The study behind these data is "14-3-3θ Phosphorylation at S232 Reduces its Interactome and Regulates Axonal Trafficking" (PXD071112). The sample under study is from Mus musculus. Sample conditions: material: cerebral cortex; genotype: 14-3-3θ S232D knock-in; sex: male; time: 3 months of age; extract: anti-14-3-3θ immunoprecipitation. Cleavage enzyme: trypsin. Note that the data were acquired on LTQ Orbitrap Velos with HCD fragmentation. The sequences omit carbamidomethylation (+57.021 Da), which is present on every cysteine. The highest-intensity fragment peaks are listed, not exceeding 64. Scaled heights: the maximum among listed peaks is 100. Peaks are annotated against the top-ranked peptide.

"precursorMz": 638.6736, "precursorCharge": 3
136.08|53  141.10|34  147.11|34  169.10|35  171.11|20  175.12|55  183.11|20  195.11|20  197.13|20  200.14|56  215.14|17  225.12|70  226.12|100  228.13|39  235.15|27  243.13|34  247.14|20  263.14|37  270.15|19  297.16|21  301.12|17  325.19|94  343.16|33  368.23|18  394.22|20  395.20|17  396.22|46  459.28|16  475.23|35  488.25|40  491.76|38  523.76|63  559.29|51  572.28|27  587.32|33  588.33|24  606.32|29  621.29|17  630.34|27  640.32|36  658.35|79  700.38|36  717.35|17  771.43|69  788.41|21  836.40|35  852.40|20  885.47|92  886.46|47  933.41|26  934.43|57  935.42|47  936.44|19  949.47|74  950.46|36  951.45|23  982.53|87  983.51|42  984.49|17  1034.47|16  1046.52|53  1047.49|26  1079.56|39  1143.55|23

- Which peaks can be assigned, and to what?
  y1 +K (147.11), y7 (852.40), y8 +P (949.47), y8++ (475.23), y9 +P (1046.52), y9++ (523.76), y10 +P (1143.55), b2 +AP (169.10), b3 +Q (297.16), b4 +V (396.22), b5 +Y (559.29), b6 +V (658.35), b7 +L (771.43), y8-CH4SO (885.47), y9-CH4SO++ (491.76), a2 (141.10), int. PQV (325.19), int. PQVY (488.25), int. PQVYV (587.32), imm Y (136.08)

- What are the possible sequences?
  APQVYVLPPPAEEM[Oxidation]TKK
P(correct): 0.99

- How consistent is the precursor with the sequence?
  Calculated m/z 638.6729 implies an error of +1.1 ppm.

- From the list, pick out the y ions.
  y1, y7, y8, y9 and y10.